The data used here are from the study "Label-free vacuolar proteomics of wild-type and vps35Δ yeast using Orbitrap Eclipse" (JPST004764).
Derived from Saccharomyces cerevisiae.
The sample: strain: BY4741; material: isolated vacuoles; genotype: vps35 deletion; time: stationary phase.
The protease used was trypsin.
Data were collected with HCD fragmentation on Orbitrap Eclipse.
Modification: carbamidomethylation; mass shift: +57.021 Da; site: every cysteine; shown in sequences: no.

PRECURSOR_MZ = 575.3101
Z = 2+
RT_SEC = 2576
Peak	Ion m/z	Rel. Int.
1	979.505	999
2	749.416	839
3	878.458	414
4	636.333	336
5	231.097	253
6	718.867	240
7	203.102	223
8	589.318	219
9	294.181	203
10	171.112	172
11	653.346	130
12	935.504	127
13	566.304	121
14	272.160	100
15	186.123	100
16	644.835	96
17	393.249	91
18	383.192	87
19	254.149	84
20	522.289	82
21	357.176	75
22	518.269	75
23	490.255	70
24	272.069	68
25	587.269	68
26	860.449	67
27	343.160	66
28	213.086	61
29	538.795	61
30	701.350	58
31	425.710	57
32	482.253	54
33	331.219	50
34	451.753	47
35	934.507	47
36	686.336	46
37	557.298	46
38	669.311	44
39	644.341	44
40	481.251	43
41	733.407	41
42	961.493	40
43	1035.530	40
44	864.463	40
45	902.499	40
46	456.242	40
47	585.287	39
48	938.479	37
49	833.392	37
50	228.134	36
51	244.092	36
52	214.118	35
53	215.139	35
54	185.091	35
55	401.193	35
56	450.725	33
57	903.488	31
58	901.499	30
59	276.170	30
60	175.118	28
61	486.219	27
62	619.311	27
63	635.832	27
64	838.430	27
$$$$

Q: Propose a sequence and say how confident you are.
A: GITELNEVFK
ID confidence: 0.99

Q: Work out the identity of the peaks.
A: {"y_2": 294.18, "y_3": 393.25, "y_4": 522.29, "y_5": 636.33, "y_6": 749.42, "y_7": 878.46, "y_8": 979.51, "y_8++": 490.26, "b_2": 171.11, "b_3": 272.16, "y_2-H2O": 276.17, "y_5-NH3": 619.31, "y_7-H2O": 860.45, "y_8-H2O": 961.49, "y_8-H2O++": 481.25, "b_3-H2O": 254.15, "b_4-H2O": 383.19, "b_8-H2O": 838.43, "p-H2O++": 566.30, "int(TE-CO)": 203.10, "int(TE-H2O)": 213.09, "int(IT)": 215.14, "int(LN)": 228.13, "int(TE)": 231.10, "int(NE)": 244.09, "int(NEV)": 343.16, "int(ELN)": 357.18, "int(LNEV)": 456.24, "int(ELNE)": 486.22}

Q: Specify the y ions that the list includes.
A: y2, y3, y4, y5, y6, y7 and y8.